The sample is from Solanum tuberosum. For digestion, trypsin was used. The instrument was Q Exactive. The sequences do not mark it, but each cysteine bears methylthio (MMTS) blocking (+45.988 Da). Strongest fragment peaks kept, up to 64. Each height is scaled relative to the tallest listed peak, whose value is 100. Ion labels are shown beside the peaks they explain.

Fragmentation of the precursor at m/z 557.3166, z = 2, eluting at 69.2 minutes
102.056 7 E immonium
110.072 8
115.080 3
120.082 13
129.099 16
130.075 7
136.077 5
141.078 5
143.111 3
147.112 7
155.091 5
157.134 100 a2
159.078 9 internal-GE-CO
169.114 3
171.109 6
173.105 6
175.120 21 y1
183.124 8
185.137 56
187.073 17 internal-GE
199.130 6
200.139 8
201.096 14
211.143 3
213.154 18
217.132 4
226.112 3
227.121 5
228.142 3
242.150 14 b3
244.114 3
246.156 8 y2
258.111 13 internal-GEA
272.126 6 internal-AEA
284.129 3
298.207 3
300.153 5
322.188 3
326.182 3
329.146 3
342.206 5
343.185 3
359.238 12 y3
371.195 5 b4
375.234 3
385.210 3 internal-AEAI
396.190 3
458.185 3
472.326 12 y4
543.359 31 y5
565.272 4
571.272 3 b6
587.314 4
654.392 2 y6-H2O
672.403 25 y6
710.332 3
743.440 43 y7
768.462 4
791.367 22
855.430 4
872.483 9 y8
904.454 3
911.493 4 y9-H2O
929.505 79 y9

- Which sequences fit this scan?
  ALGEAEAILAR
Conf.: 0.99

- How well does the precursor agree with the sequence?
  Error -0.3 ppm vs. calculated m/z 557.3168.

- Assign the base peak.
  The m/z 157.134 peak is a2, meaning the first 2 residues (AL), charge 1+, minus CO.

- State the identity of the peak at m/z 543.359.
  The ion y5 gives the peak at m/z 543.359; it corresponds to the last 5 residues (AILAR), charge 1+.

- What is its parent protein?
  Band 7 domain-containing protein (KY290_018234, A0ABQ7VDM7), residues 285 to 295.